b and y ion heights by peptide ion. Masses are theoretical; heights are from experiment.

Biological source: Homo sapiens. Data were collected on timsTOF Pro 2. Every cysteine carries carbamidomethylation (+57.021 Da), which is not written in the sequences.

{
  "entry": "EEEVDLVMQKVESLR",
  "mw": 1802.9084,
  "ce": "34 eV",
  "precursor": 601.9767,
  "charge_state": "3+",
  "mz": [259.092, 288.203, 545.308, 603.346, 715.348, 731.441, 814.383, 815.406, 945.423, 1089.609],
  "h": [88, 79, 63, 56, 36, 20, 100, 19, 29, 43],
  "label": ["b2", "y2", "y9^2+", "y5", "b12^2+", "y6", "b7", "b14^2+", "b8", "y9"]
}

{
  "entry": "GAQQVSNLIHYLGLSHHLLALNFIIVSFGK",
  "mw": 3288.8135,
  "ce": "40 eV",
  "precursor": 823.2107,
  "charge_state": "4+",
  "mz": [257.124, 351.203, 385.183, 438.235, 455.773, 484.251, 537.303, 571.283, 650.387, 685.326, 763.471, 786.469, 791.423, 798.410, 854.998, 859.952, 898.515, 910.540, 911.495, 955.057, 983.567, 985.024, 1024.583, 1040.109, 1048.553, 1077.084, 1121.641, 1133.626, 1137.667, 1190.170, 1190.648, 1208.704, 1246.712, 1264.182, 1303.255, 1320.724, 1321.788, 1324.701, 1403.792, 1434.872],
  "h": [38, 73, 60, 29, 51, 51, 94, 29, 28, 27, 100, 37, 27, 4, 31, 46, 43, 57, 25, 34, 62, 15, 29, 46, 22, 31, 36, 43, 28, 36, 100, 34, 29, 27, 57, 34, 18, 29, 35, 5],
  "label": ["b3", "y3", "b4", "y4", "y8^2+", "b5", "y5", "b6", "y6", "b7", "y7", "y14^2+", "b15^2+", "b8", "y15^2+", "b16^2+", "y16^2+", "y8", "b9", "y17^2+", "y18^2+", "b18^2+", "y9", "y19^2+", "b10", "b20^2+", "y20^2+", "b21^2+", "y10", "y21^2+", "b22^2+", "y11", "y22^2+", "b23^2+", "y23^2+", "b24^2+", "y12", "b12", "y25^2+", "y13"]
}

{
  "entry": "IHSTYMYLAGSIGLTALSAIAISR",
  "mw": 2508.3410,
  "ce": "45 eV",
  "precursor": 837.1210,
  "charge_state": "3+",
  "mz": [375.235, 446.272, 448.702, 505.244, 559.356, 602.293, 612.790, 630.393, 697.842, 717.425, 733.334, 830.509, 896.397, 901.547, 1002.594, 1009.481, 1080.518, 1137.540, 1172.700, 1224.572, 1285.784, 1372.816],
  "h": [7, 31, 39, 31, 20, 12, 47, 12, 45, 100, 25, 39, 27, 25, 20, 17, 21, 8, 29, 30, 13, 19],
  "label": ["y3", "y4", "b7^2+", "b8^2+", "y5", "b5", "b11^2+", "y6", "b13^2+", "y7", "b6", "y8", "b7", "y9", "y10", "b8", "b9", "b10", "y12", "b11", "y13", "y14"]
}

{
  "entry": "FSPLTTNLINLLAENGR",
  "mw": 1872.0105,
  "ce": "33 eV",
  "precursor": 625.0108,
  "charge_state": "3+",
  "mz": [235.108, 332.160, 346.183, 445.245, 475.226, 500.283, 546.263, 546.292, 647.340, 659.347, 761.383, 771.436, 772.431, 819.962, 874.467, 886.474, 987.551, 999.558, 1101.594, 1112.642, 1214.678],
  "h": [6, 11, 21, 20, 27, 18, 60, 6, 7, 100, 24, 13, 18, 14, 28, 56, 8, 17, 6, 1, 6],
  "label": ["b2", "b3", "y3", "b4", "y4", "y9^2+", "y5", "b5", "b6", "y6", "b7", "y14^2+", "y7", "y15^2+", "b8", "y8", "b9", "y9", "b10", "y10", "b11"]
}

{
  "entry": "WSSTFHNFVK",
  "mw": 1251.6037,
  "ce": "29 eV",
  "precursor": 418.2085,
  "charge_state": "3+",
  "mz": [246.181, 322.679, 393.250, 490.253, 507.293, 644.352, 746.326, 791.420, 892.468, 979.500],
  "h": [75, 76, 55, 100, 88, 69, 56, 63, 42, 46],
  "label": ["y2", "y5^2+", "y3", "y8^2+", "y4", "y5", "b6", "y6", "y7", "y8"]
}

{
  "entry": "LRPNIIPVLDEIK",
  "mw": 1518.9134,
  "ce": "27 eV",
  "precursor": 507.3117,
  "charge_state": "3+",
  "mz": [402.758, 407.239, 481.288, 504.266, 566.348, 577.345, 594.372, 617.350, 707.456, 716.419, 813.472],
  "h": [65, 39, 3, 33, 33, 26, 100, 20, 61, 17, 42],
  "label": ["b7^2+", "y7^2+", "b4", "y4", "b10^2+", "y10^2+", "b5", "y5", "b6", "y6", "y7"]
}